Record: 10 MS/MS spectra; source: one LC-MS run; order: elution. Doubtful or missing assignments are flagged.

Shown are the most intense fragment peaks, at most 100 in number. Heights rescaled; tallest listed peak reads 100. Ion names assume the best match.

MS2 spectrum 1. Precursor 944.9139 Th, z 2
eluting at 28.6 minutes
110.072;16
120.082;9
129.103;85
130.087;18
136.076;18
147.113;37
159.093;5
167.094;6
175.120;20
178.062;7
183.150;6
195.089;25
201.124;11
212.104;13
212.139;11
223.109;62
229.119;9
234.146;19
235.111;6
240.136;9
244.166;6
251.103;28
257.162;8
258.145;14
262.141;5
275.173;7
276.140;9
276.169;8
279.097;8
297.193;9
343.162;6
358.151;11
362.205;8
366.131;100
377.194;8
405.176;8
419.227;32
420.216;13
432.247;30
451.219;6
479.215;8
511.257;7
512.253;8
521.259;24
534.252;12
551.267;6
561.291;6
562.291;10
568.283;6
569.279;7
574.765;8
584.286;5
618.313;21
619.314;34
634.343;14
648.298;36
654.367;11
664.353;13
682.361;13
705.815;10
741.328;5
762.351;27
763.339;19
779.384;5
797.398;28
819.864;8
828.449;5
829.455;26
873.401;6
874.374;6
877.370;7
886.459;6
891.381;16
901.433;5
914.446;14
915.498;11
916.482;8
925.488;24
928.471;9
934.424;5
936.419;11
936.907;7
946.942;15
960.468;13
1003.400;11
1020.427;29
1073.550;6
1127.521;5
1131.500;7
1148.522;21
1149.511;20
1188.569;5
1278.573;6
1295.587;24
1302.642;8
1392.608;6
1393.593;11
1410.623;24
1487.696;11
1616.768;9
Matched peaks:
147.113,y1 +K
275.173,y2 +Q
362.205,y3 +S
419.227,y4 +G
534.252,y5 +D
648.298,y6 +N
891.381,y8 +EN
1020.427,y9 +E
1148.522,y10 +K
574.765,y10++
1295.587,y11 +F
1410.623,y12 +N[Deamidated]
705.815,y12++
819.864,y14++ +DL
251.103,b2 +SY
366.131,b3 +D
479.215,b4 +L
129.103,y1-H2O
130.087,y1-NH3
257.162,y2-H2O
258.145,y2-NH3
1003.400,y9-NH3
1131.500,y10-NH3
1278.573,y11-NH3
1392.608,y12-H2O
1393.593,y12-NH3
223.109,a2
451.219,a4
201.124,int(DL-CO)
229.119,int(DL)
279.097,int(YD)
120.082,imm. F
136.076,imm. Y
Top candidate: SYDLN[Deamidated]FKEENNDGSQK
Assignment confidence: 98%

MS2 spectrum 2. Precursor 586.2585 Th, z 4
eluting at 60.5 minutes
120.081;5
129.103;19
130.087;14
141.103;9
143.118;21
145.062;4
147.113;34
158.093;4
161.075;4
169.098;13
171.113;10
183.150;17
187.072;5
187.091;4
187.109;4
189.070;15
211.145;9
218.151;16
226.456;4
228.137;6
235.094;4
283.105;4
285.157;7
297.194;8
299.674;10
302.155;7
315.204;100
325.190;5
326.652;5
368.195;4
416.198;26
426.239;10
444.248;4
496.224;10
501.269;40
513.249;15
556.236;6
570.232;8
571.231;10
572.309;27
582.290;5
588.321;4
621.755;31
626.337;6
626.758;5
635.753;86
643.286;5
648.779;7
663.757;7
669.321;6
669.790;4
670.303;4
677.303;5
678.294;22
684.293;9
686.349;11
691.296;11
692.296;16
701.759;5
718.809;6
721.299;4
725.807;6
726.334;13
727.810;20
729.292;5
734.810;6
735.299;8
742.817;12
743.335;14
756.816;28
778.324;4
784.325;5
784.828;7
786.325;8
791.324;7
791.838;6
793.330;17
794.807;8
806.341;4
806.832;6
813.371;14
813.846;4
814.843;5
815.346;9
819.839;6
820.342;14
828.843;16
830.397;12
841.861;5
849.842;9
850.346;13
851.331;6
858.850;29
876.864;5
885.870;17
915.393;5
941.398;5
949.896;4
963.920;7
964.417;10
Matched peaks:
147.113,y1 +K
218.151,y2 +A
315.204,y3 +P
444.248,y4 +E
501.269,y5 +G
572.309,y6 +A
686.349,y7 +N
830.397,y9 +SG
648.779,y13++
684.293,y14++ +A
727.810,y15++ +S
793.330,y16++ +M
858.850,y17++ +M
915.393,y18++ +I
963.920,y19++ +P
189.070,b2 +MG
302.155,b3 +I
416.198,b4 +N
513.249,b5 +P
626.337,b6 +I
129.103,y1-H2O
130.087,y1-NH3
297.194,y3-H2O
426.239,y4-H2O
669.321,y7-NH3
813.371,y9-NH3
718.809,y15-H2O++
784.325,y16-H2O++
849.842,y17-H2O++
496.224,b5-NH3
161.075,a2
141.103,int(PA-CO)
143.118,int(GI-CO)
145.062,int(SG)
169.098,int(PA)
171.113,int(GI)
183.150,int(PI-CO)
187.072,int(GE)
211.145,int(PI)
228.137,int(IN)
285.157,int(GIN)
325.190,int(INP)
784.828,y16-H2O++ iso1
850.346,y17-H2O++ iso1
964.417,y19++ iso1
Top candidate: MGINPIMMSAGELESGNAGEPAK and a calcium ion in place of two protons (+37.947 Da), position not fixed by the fragments
Assignment confidence: 90%

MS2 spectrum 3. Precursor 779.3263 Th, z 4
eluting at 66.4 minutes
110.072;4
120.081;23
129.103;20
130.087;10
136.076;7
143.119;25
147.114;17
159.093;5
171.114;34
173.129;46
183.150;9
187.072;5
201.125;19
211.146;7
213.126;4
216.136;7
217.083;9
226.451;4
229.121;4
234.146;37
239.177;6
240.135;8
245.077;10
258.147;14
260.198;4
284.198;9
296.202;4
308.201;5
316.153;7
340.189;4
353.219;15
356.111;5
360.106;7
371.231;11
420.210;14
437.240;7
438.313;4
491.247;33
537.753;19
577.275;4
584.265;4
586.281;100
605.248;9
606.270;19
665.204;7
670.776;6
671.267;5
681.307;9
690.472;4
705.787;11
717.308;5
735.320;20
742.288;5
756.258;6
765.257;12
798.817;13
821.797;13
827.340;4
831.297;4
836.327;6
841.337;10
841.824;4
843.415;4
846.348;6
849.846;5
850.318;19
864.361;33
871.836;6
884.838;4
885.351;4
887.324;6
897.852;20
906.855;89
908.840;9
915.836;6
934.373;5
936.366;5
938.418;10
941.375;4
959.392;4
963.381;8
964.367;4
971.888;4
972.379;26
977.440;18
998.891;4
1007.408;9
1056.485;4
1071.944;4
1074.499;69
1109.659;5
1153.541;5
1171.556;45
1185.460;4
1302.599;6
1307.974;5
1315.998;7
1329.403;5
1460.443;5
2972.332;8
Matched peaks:
147.114,y1 +K
234.146,y2 +S
420.210,y4 +GE
491.247,y5 +A
606.270,y6 +D
735.320,y7 +E
864.361,y8 +E
977.440,y9 +L
1074.499,y10 +P
537.753,y10++
1171.556,y11 +P
586.281,y11++
1302.599,y12 +M
836.327,y15++ +D[Cation:K]TD
936.366,y17++ +EA
971.888,y18++ +A
1007.408,y19++ +A
1315.998,y24++
171.114,b2 +LG
284.198,b3 +L
371.231,b4 +S
843.415,b8
129.103,y1-H2O
130.087,y1-NH3
216.136,y2-H2O
717.308,y7-H2O
846.348,y8-H2O
1056.485,y10-H2O
1153.541,y11-H2O
577.275,y11-H2O++
963.381,y18-NH3++
998.891,y19-NH3++
1185.460,y22-NH3++
353.219,b4-H2O
143.119,a2
173.129,int(LS-CO)
183.150,int(PL-CO)
187.072,int(DA)
201.125,int(LS)
211.146,int(PL)
217.083,int(TD)
229.121,int(ID)
240.135,int(GLS-H2O)
245.077,int(DE)
258.147,int(GLS)
308.201,int(PPL)
316.153,int(SID)
340.189,int(PLE)
360.106,int(DED)
437.240,int(PPLE)
681.307,int(PPLEED)
Top candidate: LGLSIDEDEEAAEADTDMPPLEEDAGESK and a potassium ion in place of a proton (+37.956 Da), position not fixed by the fragments
Assignment confidence: 90%

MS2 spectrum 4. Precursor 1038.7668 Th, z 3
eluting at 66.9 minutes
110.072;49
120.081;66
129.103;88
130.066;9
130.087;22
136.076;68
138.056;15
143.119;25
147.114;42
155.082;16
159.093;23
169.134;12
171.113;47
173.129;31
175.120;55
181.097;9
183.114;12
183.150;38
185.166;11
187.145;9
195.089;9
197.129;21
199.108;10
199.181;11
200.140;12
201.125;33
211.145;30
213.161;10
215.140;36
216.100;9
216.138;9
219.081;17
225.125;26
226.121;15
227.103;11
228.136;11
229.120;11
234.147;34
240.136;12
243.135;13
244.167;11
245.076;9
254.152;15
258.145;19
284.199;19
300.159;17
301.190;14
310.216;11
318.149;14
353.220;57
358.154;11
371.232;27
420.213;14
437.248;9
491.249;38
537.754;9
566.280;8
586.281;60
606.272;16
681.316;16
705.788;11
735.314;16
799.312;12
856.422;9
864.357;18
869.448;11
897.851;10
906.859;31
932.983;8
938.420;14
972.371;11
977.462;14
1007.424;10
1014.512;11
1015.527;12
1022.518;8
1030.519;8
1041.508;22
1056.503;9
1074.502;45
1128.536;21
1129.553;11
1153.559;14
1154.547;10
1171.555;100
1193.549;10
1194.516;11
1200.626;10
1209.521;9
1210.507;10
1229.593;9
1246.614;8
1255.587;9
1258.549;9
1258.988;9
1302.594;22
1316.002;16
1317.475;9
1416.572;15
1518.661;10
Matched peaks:
147.114,y1 +K
234.147,y2 +S
420.213,y4 +GE
491.249,y5 +A
606.272,y6 +D
735.314,y7 +E
864.357,y8 +E
1074.502,y10 +PL
537.754,y10++
1171.555,y11 +P
586.281,y11++
1302.594,y12 +M
1518.661,y14 +TD
1316.002,y24++
171.113,b2 +LG
284.199,b3 +L
371.232,b4 +S
1210.507,b11
129.103,y1-H2O
130.087,y1-NH3
216.138,y2-H2O
1056.503,y10-H2O
353.220,b4-H2O
143.119,a2
240.136,int(GLS-H2O)
258.145,int(GLS)
681.316,int(PPLEED)
Top candidate: LGLSIDEDEEAAEADTDMPPLEEDAGESK with a potassium ion in place of a proton (+37.956 Da) (unlocalised)
Assignment confidence: 90%

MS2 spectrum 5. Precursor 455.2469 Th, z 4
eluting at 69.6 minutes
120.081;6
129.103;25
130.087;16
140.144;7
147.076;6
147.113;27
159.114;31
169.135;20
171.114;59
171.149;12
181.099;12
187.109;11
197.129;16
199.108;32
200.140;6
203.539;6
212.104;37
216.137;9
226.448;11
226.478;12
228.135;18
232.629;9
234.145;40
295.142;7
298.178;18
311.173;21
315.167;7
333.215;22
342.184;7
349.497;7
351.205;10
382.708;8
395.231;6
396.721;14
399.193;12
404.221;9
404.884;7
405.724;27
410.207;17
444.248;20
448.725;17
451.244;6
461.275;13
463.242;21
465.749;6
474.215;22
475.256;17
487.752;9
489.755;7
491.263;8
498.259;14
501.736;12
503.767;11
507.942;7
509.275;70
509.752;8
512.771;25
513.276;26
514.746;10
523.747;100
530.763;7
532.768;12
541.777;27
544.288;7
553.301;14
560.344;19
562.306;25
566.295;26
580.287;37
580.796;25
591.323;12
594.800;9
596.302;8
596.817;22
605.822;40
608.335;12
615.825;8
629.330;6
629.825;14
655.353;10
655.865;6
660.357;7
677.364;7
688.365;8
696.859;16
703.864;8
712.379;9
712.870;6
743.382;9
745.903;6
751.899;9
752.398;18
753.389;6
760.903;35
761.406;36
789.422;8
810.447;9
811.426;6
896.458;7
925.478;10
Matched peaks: none
Top candidate: no reliable match

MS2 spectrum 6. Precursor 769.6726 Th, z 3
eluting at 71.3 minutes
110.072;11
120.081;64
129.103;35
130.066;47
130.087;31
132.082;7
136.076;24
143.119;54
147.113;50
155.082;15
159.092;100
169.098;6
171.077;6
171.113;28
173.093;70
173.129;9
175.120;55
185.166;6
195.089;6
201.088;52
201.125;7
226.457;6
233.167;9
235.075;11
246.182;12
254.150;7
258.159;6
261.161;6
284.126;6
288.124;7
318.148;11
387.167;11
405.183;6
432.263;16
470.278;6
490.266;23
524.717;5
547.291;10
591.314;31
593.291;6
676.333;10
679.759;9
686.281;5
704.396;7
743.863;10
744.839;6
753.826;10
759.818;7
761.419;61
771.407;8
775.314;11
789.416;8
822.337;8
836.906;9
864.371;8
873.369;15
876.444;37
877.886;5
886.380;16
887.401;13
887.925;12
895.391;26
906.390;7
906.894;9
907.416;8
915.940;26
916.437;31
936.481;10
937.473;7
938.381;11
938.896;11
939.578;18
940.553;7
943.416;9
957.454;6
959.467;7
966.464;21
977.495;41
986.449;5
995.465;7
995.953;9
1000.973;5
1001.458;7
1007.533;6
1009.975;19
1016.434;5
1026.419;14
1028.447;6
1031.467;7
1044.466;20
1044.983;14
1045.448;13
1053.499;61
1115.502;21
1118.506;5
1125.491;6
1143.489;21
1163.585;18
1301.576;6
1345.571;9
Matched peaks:
147.113,y1 +K
246.182,y2 +V
432.263,y3 +W
547.291,y4 +D
676.333,y5 +E
789.416,y6 +I
936.481,y7 +F
1007.533,y8 +A
753.826,y13++
895.391,y16++ +PAD
1125.491,y20++
171.113,b2 +GL
318.148,b3 +M[Oxidation]
405.183,b4 +S
129.103,y1-H2O
130.087,y1-NH3
771.407,y6-H2O
1345.571,y11-NH3
886.380,y16-H2O++
943.416,y17-NH3++
986.449,y18-H2O++
254.150,b3-CH4SO
387.167,b4-H2O
143.119,a2
284.126,int(PAD)
120.081,imm. F
159.092,imm. W
Top candidate: GLM[Oxidation]SLPADGSESTAFIEDWVK and a calcium ion in place of two protons (+37.947 Da), position not fixed by the fragments
Assignment confidence: 90%

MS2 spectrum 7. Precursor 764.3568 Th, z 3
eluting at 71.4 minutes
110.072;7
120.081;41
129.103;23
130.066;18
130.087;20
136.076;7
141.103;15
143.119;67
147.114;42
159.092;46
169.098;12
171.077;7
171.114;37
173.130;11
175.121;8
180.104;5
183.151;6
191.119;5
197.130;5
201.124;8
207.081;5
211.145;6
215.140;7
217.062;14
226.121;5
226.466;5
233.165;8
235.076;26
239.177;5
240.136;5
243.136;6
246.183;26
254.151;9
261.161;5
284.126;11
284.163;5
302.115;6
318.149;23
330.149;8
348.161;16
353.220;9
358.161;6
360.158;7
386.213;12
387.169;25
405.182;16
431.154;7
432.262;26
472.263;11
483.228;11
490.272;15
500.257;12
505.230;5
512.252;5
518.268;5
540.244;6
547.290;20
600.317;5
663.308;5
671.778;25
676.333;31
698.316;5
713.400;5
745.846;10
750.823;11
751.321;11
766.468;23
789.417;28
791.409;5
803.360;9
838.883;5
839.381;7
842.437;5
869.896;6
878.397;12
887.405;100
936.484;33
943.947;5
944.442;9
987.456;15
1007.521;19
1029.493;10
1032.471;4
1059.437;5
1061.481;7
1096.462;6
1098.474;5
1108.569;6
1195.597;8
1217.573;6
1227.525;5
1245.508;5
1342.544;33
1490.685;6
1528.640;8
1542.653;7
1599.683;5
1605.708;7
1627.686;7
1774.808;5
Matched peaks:
147.114,y1 +K
246.183,y2 +V
432.262,y3 +W
547.290,y4 +D
676.333,y5 +E
789.417,y6 +I
936.484,y7 +F
1007.521,y8 +A
1108.569,y9 +T
1195.597,y10 +S
1490.685,y13 +GSE[Cation:Na]
745.846,y13++
1605.708,y14 +D
803.360,y14++
838.883,y15++ +A
887.405,y16++ +P
943.947,y17++ +L
987.456,y18++ +S
171.114,b2 +GL
318.149,b3 +M[Oxidation]
405.182,b4 +S
518.268,b5 +L
1096.462,b11
129.103,y1-H2O
130.087,y1-NH3
878.397,y16-H2O++
254.151,b3-CH4SO
387.169,b4-H2O
500.257,b5-H2O
1032.471,b11-CH4SO
143.119,a2
490.272,a5
141.103,int(PA-CO)
169.098,int(PA)
173.130,int(SL-CO)
183.151,int(LP-CO)
201.124,int(SL)
207.081,int(M[Oxidation]S-CO)
211.145,int(LP)
215.140,int(IE-CO)
233.165,int(FI-CO)
235.076,int(M[Oxidation]S)
243.136,int(IE)
261.161,int(FI)
284.126,int(PAD)
302.115,int(DW)
330.149,int(LM[Oxidation]S-H2O)
348.161,int(LM[Oxidation]S)
358.161,int(IED)
505.230,int(FIED)
120.081,imm. F
159.092,imm. W
839.381,y15++ iso1
944.442,y17++ iso1
Top candidate: GLM[Oxidation]SLPADGSESTAFIEDWVK with a sodium ion in place of a proton (+21.982 Da) (unlocalised)
Assignment confidence: 90%

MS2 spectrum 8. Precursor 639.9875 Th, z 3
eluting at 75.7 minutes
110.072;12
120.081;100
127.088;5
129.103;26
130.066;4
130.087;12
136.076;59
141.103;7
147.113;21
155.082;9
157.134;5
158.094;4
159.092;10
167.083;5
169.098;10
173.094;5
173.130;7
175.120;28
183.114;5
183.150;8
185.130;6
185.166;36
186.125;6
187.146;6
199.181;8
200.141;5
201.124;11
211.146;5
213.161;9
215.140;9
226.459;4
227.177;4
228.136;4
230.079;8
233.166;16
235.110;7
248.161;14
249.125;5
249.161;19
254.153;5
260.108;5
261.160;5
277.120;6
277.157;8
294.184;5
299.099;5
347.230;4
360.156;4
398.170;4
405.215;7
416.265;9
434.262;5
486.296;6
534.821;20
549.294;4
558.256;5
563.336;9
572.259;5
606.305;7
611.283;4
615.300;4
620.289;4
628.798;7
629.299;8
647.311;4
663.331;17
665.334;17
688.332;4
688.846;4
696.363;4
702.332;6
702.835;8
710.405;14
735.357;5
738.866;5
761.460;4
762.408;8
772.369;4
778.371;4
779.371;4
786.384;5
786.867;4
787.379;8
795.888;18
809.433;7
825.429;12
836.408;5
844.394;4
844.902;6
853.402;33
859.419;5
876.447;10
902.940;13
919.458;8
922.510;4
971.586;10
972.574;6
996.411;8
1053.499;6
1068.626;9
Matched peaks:
175.120,y1 +R
416.265,y4 +GAL
563.336,y5 +F
710.405,y6 +F
665.334,y12++
738.866,y13++ +F
795.888,y14++ +N
853.402,y15++ +D
902.940,y16++ +V
213.161,b2 +IV
158.094,y1-NH3
787.379,y14-NH3++
844.394,y15-H2O++
844.902,y15-NH3++
185.166,a2
398.170,int(ID[Cation:Na]F)
120.081,imm. F
Top candidate: IVDNFPGQSIDFFGALR with a sodium ion in place of a proton (+21.982 Da) (unlocalised)
Assignment confidence: 90%

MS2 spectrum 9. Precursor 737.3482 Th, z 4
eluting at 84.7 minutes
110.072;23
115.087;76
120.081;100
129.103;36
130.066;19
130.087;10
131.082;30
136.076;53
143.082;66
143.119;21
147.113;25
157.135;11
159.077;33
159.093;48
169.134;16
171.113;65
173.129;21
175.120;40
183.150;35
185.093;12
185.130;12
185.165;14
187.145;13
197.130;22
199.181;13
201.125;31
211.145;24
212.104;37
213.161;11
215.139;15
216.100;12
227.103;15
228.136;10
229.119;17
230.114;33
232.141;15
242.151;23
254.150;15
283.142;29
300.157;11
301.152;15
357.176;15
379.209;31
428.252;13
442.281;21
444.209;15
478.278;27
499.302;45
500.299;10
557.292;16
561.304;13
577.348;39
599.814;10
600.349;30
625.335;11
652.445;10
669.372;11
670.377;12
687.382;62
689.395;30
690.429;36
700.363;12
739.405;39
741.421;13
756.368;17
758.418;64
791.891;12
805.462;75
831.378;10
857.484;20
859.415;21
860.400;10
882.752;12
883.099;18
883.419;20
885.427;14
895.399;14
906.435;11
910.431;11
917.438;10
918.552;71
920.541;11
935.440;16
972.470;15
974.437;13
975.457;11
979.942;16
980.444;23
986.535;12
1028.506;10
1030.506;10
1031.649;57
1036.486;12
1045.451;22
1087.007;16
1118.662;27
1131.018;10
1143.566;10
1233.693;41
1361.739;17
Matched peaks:
175.120,y1 +R
442.281,y4 +PGI
499.302,y5 +G
600.349,y6 +T
687.382,y7 +S
758.418,y8 +A
857.484,y9 +V
986.535,y10 +E
979.942,y19++
1036.486,y20++ +L
1087.007,y21++ +T
143.082,b2 +AA
230.114,b3 +S
301.152,b4 +A
669.372,y7-H2O
212.104,b3-H2O
283.142,b4-H2O
625.335,b8-H2O
756.368,b9-H2O
115.087,a2
300.157,int(EVA)
159.093,imm. W
980.444,y19++ iso1
Top candidate: AASAAGTIMTLSSWATSSVEEVASTGPGIR with a calcium ion in place of two protons (+37.947 Da) (unlocalised)
Assignment confidence: 40%
Other contenders: something unlisted 60%

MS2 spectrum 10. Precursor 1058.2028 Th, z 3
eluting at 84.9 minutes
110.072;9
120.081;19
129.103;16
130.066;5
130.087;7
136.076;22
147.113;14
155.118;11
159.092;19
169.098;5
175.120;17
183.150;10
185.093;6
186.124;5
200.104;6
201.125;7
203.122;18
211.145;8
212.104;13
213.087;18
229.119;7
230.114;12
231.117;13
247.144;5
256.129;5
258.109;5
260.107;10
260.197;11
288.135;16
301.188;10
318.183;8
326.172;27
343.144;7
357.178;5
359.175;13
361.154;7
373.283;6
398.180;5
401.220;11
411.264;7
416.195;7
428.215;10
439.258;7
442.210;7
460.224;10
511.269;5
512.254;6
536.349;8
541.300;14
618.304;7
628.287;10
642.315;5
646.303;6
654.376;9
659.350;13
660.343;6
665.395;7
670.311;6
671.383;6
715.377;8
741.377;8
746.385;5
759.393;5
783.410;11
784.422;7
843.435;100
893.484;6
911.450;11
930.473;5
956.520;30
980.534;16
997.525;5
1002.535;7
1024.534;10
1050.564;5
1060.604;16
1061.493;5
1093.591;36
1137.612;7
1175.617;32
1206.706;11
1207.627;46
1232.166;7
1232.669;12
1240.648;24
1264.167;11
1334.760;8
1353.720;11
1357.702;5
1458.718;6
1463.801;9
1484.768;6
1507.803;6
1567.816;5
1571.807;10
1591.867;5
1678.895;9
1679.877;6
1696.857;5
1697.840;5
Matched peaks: none
Top candidate: unidentified

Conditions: Enzyme used for proteolysis: trypsin. Fragmentation was done with HCD.